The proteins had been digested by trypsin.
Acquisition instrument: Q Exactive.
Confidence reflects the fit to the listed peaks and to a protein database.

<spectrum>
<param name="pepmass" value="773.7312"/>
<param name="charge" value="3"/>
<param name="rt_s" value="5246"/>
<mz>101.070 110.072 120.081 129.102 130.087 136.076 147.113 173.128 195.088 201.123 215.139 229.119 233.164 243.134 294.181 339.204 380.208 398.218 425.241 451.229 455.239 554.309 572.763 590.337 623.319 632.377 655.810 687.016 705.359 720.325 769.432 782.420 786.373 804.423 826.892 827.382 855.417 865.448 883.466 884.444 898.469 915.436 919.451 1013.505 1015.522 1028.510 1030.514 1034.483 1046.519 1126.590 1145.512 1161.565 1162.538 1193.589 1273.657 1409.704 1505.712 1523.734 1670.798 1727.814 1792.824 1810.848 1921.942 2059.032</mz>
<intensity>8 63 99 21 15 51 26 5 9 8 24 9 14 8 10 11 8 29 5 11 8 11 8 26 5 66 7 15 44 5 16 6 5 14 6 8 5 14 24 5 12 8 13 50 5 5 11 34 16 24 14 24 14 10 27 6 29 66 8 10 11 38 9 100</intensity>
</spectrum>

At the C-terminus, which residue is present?
Lysine, K.

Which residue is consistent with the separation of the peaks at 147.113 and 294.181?
The gap amounts to 147.068; the matching residue is phenylalanine (F) at residue mass 147.068.

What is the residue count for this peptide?
19 residues long.

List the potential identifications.
FLHGVLDTYFIDEHPQLFK, firm, 99%

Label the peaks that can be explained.
101.070 = immonium Q, 110.072 = immonium H, 120.081 = immonium F, 129.102 = y1-H2O, 130.087 = y1-NH3, 136.076 = immonium Y, 147.113 = y1, 195.088 = int HG, 201.123 = int LD-CO, 229.119 = int LD, 233.164 = a2, 294.181 = y2, 339.204 = int PQL, 380.208 = b3-H2O, 398.218 = b3, 455.239 = b4, 554.309 = b5, 632.377 = y5, 687.016 = y17(3+), 769.432 = y6, 782.420 = b7, 826.892 = y13(2+), 865.448 = b8-H2O, 883.466 = b8, 898.469 = y7, 1013.505 = y8, 1028.510 = b9-H2O, 1046.519 = b9, 1126.590 = y9, 1193.589 = b10, 1273.657 = y10, 2059.032 = y17
Probable second peptide in the scan: EIISIHSFHDMVNFGTVQDDVDGC[Carbamidomethyl]LLK (4+, m/z 773.12): 243.134 = b2, 590.337 = y5, 705.359 = y6, 804.423 = y7, 919.451 = y8, 1034.483 = y9, 1162.538 = y10, 1523.734 = b13, 1670.798 = b14, 1727.814 = b15